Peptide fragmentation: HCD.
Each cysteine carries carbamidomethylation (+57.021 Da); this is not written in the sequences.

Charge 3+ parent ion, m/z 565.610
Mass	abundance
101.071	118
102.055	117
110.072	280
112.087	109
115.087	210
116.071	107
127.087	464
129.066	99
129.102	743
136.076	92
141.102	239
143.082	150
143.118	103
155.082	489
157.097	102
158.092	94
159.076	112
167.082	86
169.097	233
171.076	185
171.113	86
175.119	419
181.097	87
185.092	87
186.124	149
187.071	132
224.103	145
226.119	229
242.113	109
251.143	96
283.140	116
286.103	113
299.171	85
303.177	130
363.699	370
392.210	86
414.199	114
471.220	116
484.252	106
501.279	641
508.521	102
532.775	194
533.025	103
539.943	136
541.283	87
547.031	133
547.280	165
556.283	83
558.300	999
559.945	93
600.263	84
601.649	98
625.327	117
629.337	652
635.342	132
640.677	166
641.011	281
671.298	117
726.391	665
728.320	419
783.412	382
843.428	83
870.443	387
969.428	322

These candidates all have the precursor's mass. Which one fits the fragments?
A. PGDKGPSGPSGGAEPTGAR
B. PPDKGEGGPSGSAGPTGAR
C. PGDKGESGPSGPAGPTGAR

C, which is PGDKGESGPSGPAGPTGAR. The matched b and y ions number 5 for A, 6 for B and 17 for C.

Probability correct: 0.99
Assignments: y1 +R (175.12) | y3 +GA (303.18) | y5 +PT (501.28) | y5 2+ (251.14) | y6 +G (558.30) | y7 +A (629.34) | y8 +P (726.39) | y8 2+ (363.70) | y9 +G (783.41) | y9 2+ (392.21) | y10 +S (870.44) | y11 2+ +P (484.25) | y13 2+ +SG (556.28) | b2 +PG (155.08) | b7 (671.30) | b8 +G (728.32) | b11 +PSG (969.43) | y1-NH3 (158.09) | a2 (127.09) | a3 (242.11) | AG-CO internal (101.07) | AG internal (129.07) | PA-CO internal (141.10) | PS-CO internal (157.10) | TG internal (159.08) | PS-H2O internal (167.08) | PA internal (169.10) | PS internal (185.09) | KG internal (186.12) | GE internal (187.07) | GPA internal (226.12) | GPAG internal (283.14) | immonium E (102.06) | immonium R-NH3 (112.09)